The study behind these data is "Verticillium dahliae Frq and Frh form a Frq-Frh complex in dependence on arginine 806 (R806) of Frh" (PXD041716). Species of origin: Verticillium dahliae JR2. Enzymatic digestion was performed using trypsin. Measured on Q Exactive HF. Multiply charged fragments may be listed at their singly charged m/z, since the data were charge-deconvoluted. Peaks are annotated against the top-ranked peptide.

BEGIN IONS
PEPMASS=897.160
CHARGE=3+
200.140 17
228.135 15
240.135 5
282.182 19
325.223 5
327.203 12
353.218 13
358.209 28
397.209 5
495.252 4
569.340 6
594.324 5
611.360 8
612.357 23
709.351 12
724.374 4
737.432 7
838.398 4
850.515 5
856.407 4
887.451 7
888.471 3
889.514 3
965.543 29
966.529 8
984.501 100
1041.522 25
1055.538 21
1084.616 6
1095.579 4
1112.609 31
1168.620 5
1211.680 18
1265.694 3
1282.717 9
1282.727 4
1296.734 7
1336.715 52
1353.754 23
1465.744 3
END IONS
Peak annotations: y8 887.451 | y9 984.501 | y10 1055.538 | y11 1168.620 | y13 1336.715 | b5 569.340 | b7 737.432 | b8 850.515 | b9 965.543 | b10 1112.609 | b11 1211.680 | b12 1282.717 | b13 1353.754 | b2-NH3 282.182 | b10-NH3 1095.579 | b12-NH3 1265.694 | a10 1084.616 | int(QV-CO) 200.140 | int(QV) 228.135 | int(AAP) 240.135 | int(APAL) 353.218 | int(PALD) 397.209 | int(PPTAQV) 594.324
Assignment: [+57.0215]-KLVGNPALDFVAAPALAPPTAQVDEK
Estimated confidence: very weak
Next best: none in contention